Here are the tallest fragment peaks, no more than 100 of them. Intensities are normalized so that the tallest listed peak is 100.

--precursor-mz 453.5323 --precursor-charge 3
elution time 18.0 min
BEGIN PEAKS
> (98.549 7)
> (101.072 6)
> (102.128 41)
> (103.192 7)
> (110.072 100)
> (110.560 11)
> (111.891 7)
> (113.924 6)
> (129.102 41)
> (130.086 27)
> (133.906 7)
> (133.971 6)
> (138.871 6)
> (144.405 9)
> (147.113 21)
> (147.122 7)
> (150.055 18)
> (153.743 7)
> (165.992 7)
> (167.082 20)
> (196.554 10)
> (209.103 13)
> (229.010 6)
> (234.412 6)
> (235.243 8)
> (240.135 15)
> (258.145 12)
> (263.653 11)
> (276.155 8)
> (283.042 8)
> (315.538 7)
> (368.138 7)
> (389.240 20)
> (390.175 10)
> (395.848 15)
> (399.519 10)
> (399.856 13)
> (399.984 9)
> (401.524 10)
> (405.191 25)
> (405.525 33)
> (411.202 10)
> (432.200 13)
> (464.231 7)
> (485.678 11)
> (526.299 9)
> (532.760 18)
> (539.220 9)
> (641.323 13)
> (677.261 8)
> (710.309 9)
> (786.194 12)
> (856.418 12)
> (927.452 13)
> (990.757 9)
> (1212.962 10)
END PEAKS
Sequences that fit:
* M(+15.99)M(+15.99)HASQDHLEK	almost certain, 99%
Molecular formula: C54H87N17O20S2 | Calculated mass: 1357.5755 Da | Mass error: -0.3 ppm | Matched intensity: 45% | From protein: Nucleoside diphosphate kinase (LOC115571334, A0A671VSM6) | Organism: Sparus aurata | Observed mass: 1357.575 Da
Annotated peaks:
Imm-Q 101.072
Imm-H 110.072
y(1)-H2O 129.102
y(1)-NH3 130.086
y(1) 147.113
y(2)-H2O 258.145
y(4) 2+ 263.653
y(2) 276.155
b(3)-CH4SO 368.138
y(3) 389.240
parent-CH4SO 3+ 432.200
y(8) 2+ 464.231
b(8) 2+ 485.678
y(4) 526.299
y(9) 2+ 532.760
y(5) 641.323
y(7) 856.418
y(8) 927.452

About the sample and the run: In terms of species, the sample is from Sparus aurata. Sample details: material: liver; trial: net handling; time: 45 days. The digestion used trypsin. The data come from Q Exactive.